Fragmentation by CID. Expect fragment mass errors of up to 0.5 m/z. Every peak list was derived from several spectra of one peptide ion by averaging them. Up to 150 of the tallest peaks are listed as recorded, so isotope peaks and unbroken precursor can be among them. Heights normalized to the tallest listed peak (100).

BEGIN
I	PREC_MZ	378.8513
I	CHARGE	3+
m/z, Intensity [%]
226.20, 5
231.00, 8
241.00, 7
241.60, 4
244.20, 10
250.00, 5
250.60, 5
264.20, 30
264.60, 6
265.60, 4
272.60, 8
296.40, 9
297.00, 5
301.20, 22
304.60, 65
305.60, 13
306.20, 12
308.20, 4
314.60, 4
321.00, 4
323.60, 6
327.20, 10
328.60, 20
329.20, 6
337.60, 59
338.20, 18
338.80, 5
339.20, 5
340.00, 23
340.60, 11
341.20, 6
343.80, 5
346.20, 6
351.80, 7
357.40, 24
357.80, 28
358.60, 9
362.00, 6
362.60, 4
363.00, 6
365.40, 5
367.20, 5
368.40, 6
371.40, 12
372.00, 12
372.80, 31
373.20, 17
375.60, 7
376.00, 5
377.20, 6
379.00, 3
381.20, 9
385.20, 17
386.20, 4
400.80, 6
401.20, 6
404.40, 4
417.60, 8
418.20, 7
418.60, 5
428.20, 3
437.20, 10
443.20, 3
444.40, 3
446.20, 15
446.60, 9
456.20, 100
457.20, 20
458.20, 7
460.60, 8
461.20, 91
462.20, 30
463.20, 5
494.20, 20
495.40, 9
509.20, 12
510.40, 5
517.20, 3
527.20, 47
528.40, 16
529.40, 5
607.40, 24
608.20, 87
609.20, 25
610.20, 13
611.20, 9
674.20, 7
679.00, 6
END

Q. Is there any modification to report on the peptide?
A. Yes, report oxidation on M6 and carbamidomethylation on C7.

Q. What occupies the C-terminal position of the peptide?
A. K = lysine.

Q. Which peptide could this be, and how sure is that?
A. RIDAAM[Oxidation]C[Carbamidomethyl]GPK (confident)

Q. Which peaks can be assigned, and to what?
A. y2 244.20 | y3 301.20 | y4 461.20 | y5 608.20 | y5++ 304.60 | y6++ 340.60 | b3 385.20 | b4 456.20 | b5 527.20 | b5++ 264.20 | b6 674.20 | b6++ 337.60 | b7++ 417.60 | b8++ 446.20 | prec-H2O+++ 372.80 | b3 isotope 386.20 | b4 isotope 457.20 | y4 isotope 462.20 | y5 isotope 609.20

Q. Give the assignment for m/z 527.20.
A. m/z 527.20 represents b5, namely the first 5 residues (RIDAA), charge 1+.